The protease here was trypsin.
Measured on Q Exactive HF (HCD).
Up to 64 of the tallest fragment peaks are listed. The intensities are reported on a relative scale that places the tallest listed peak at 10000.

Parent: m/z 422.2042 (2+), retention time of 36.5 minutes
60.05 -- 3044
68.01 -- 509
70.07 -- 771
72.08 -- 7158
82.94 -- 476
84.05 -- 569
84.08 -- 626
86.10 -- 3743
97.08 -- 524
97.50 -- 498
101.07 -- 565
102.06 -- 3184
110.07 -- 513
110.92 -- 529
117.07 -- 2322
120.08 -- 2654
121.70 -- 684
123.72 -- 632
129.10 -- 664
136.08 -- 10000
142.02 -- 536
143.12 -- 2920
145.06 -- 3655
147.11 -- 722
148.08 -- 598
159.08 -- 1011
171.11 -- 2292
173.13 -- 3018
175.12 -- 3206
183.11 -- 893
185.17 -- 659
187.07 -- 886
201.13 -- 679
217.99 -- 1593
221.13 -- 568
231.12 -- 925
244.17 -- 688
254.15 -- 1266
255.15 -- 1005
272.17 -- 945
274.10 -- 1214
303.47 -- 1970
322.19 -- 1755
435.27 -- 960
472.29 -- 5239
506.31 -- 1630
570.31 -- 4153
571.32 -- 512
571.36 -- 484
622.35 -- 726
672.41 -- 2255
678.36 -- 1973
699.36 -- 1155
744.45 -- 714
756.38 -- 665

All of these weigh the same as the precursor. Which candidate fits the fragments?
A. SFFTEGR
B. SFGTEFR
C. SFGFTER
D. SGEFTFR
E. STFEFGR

Answer: D
The counts of b and y ions that match are 2 for A, 3 for B, 2 for C, 7 for D and 2 for E.

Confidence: 99%
Marked peaks: a(1) 60.05, imm(E-H2O) 84.05, imm(E) 102.06, a(2) 117.07, imm(F) 120.08, b(2) 145.06, y(1) 175.12, b(3) 274.10, y(2) 322.19, y(4) 570.31, y(5) 699.36, y(6) 756.38